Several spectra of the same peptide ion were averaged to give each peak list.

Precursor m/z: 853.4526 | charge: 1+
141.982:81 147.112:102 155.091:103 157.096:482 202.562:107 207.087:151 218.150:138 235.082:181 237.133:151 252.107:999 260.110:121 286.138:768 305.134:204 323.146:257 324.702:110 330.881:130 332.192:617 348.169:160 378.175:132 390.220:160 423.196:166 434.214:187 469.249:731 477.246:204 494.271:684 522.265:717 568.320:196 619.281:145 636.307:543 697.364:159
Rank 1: GVEVHNAK
Assignment confidence: 0.99
Alternative assignments: nothing close
Molecular formula: C36H60N12O12
Explained intensity: 75%
Cleavages seen: 6 of 7
Residues whose order the peaks leave open: G1-V2
Fragment annotation: 252.107 internal HN, 286.138 b3, 469.249 y4, 522.265 b5, 494.271 a5, 332.192 y3, 636.307 b6, 157.096 b2, 323.146 internal HNA, 568.320 y5, 697.364 y6, 237.133 internal VH, 619.281 b6-17, 218.150 y2, 147.112 y1

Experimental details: Fragmentation: HCD.